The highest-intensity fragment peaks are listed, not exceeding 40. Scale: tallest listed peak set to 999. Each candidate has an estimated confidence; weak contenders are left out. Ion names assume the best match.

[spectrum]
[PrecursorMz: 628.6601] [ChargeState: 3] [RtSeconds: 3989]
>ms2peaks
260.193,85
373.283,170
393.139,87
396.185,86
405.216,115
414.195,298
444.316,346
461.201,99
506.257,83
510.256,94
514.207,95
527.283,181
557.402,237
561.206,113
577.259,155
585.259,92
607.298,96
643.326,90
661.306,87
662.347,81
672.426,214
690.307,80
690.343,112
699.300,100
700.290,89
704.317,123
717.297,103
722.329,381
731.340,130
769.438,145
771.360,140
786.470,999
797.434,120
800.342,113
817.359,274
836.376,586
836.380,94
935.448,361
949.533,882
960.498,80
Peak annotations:
  260.193 y2
  373.283 y3
  393.139 int(YND)
  405.216 b3
  414.195 int(NDIA)
  444.316 y4
  506.257 b4
  557.402 y5
  607.298 b5
  672.426 y6
  704.317 b6-H2O
  722.329 b6
  769.438 y7-NH3
  786.470 y7
  836.380 b7
  935.448 b8
  949.533 y8
Shortlist:
1. FKETTDNVYNDIALLK (prob. 0.99)
Error: -4.9 ppm
Matched intensity: 60%
Precursor neutral mass: 1882.958 Da

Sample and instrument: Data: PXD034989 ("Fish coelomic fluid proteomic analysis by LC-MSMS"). The digesting enzyme was trypsin. Note that the instrument was timsTOF Pro.